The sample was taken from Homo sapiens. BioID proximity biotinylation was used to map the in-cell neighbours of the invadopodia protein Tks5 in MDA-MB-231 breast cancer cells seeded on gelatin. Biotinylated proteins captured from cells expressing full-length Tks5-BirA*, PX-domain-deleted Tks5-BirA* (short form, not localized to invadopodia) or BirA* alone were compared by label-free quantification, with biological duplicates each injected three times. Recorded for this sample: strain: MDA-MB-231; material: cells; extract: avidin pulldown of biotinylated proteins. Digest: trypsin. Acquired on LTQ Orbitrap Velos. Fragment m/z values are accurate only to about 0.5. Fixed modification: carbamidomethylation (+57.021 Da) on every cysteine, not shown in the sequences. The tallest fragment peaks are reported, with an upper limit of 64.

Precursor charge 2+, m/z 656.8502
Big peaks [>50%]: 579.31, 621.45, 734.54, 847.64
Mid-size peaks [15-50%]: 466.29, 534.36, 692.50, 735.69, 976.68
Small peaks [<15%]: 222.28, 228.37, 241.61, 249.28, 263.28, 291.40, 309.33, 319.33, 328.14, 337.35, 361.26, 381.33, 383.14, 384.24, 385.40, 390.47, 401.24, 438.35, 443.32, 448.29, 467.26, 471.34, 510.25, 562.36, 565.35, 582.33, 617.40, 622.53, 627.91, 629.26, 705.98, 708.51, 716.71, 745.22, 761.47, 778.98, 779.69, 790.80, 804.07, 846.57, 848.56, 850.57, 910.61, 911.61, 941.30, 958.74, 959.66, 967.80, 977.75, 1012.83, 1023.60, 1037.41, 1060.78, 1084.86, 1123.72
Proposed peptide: [Acetyl]-FFEILSPVYR
Assignment confidence: very likely
PTMs: acetylation on the N-terminus | Theoretical neutral mass: 1311.6863 Da | Mass error: -0.4 ppm | Matched intensity: 71% | Backbone bonds with an ion: 5 of 9 | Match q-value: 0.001 | Protein match: Focal adhesion kinase 1 (PTK2, Q05397) | Location: 243-252 | Taxon: Homo sapiens | Neutral mass: 1311.686 Da | Order taken from the database: F1-F2, P7-R10
Assignments: a2 at 309.33, b2-18 at 319.33, b2 at 337.35, a3 at 438.35, b3-18 at 448.29, b3 at 466.29, b3 isotope at 467.26, y4 at 534.36, y9(2+) or b4-17 at 562.36, b4 at 579.31, y5 at 621.45, y5 isotope at 622.53, b5 at 692.50, y6 at 734.54, y6 isotope at 735.69, b6-18 at 761.47, y7 at 847.64, y8 at 976.68, y8 isotope at 977.75